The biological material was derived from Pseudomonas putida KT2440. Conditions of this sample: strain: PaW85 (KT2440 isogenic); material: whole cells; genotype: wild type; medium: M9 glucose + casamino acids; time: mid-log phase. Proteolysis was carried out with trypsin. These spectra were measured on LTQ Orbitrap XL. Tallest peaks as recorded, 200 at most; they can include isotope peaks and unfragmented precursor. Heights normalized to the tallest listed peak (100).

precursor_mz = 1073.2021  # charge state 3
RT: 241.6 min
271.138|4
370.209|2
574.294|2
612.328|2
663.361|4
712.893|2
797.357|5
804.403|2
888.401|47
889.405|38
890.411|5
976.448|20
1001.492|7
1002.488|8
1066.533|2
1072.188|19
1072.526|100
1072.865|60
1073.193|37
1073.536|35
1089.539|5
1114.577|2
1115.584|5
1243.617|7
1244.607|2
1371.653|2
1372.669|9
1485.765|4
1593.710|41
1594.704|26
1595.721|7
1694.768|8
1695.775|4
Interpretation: GGGVVLEPIM[Oxidation]KVEVVTPEDYLGDVMGDLNR
Match probability: 90%
Runners-up: none found
Mass error: -6.3 ppm
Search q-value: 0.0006
Source protein: Elongation factor G 1 (fusA, Q88QN8)
Organism: Pseudomonas putida
Observed mass: 3216.584 Da
Order not shown by the fragments: G1-V4, L6-E7, P8-E13, P17-Y20, G22-D23, V24-M25, G26-R30
Peak labels:
mz,ion
271.138,b4
370.209,b5
574.294,y5
612.328,b7
663.361,b13²⁺
712.893,b14²⁺
797.357,y14²⁺
804.403,y7
976.448,y9
1089.539,y10
1593.710,y14
1594.704,y14 iso1
1595.721,y14 iso2
1694.768,y15
1695.775,y15 iso1